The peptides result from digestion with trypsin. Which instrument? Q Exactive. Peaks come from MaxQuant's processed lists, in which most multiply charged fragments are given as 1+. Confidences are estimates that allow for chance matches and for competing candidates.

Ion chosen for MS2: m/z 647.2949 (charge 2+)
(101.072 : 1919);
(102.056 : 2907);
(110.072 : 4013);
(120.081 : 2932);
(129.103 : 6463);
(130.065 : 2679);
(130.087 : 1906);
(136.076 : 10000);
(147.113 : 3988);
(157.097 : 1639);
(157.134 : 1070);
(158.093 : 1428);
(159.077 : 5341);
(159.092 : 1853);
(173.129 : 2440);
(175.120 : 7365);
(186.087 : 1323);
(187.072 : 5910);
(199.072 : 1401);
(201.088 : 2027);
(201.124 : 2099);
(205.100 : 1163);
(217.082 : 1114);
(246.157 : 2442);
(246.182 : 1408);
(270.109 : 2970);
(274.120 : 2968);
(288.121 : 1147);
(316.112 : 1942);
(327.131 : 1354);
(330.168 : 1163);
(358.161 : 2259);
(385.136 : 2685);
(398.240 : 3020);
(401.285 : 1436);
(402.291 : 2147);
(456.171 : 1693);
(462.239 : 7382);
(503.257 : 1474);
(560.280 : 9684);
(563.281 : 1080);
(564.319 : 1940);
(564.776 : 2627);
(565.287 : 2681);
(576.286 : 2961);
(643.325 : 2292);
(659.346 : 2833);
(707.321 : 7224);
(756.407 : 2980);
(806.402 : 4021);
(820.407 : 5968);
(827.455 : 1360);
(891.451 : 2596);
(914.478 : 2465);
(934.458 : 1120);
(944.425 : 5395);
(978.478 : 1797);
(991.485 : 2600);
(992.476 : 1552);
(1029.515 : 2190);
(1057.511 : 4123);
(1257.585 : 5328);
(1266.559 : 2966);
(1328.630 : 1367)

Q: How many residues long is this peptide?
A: Residues: 12.

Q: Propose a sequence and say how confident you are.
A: DAESAIMNPM[Oxidation]AK
Conf.: 98%
Alternative assignments: none in contention

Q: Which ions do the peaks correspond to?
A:
* 462.239 = y4
* 707.321 = y6
* 129.103 = y1-H2O
* 820.407 = y7
* 187.072 = b2
* 159.077 = a2
* 147.113 = y1
* 398.240 = y4-CH4SO
* 756.407 = y7-CH4SO
* 576.286 = y5
* 102.056 = Imm-E
* 385.136 = b4-H2O
* 891.451 = y8
* 914.478 = y9-CH4SO
* 643.325 = y6-CH4SO
* 201.124 = y2-NH3
* 316.112 = b3
* 130.087 = y1-NH3
* 978.478 = y9
* 456.171 = b5-H2O
* 288.121 = a3

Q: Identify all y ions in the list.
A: y1, y4, y5, y6, y7, y8 and y9.

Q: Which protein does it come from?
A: Clathrin heavy chain (Tb10.70.0830, Q38B01), residues 68 to 79.

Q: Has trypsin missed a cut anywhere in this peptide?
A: Count: 0.

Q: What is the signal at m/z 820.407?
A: That peak, m/z 820.407, is y7: the last 7 residues (IMNPMAK), charge 1+.